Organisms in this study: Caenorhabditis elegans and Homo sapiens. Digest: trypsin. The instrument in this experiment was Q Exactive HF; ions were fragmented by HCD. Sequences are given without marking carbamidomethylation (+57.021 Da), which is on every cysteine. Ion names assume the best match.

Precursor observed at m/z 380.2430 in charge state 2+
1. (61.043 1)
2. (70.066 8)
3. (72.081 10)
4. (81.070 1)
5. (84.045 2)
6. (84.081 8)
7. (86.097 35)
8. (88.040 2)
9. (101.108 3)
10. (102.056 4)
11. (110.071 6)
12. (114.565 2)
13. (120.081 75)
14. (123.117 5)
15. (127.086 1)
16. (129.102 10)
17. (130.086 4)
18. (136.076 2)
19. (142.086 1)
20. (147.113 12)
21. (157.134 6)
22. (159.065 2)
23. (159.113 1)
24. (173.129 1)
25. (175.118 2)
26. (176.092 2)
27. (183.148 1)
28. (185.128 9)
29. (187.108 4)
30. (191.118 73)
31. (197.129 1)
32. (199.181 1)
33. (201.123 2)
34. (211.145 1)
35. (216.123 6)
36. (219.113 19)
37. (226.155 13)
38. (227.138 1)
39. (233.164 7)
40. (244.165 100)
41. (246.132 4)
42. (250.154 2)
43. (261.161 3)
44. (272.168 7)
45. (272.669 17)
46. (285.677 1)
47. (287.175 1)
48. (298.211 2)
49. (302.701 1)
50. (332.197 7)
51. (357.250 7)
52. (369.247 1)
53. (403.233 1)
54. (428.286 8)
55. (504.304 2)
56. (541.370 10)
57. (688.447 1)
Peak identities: 147.113 -> y1; 244.165 -> y2; 357.250 -> y3; 428.286 -> y4; 541.370 -> y5; 219.113 -> b2; 332.197 -> b3; 403.233 -> b4; 129.102 -> y1-H2O; 130.086 -> y1-NH3; 226.155 -> y2-H2O; 227.138 -> y2-NH3; 191.118 -> a2; 157.134 -> int LA-CO; 183.148 -> int IP-CO; 185.128 -> int LA; 211.145 -> int IP; 233.164 -> int FL-CO; 261.161 -> int FL; 298.211 -> int LAI; 70.066 -> immonium P; 84.081 -> immonium K-NH3; 86.097 -> immonium L/I; 101.108 -> immonium K; 120.081 -> immonium F
First choice: AFLAIPK
Estimated probability: 99%
Modified residues: none
Precursor error: +3.1 ppm
Bonds covered: 5 of 6
Protein match: Protein dhs-3 (dhs-3, A5JYX5)
Protein positions: 262-268
Taxon: Caenorhabditis elegans
Order taken from the database: A1-F2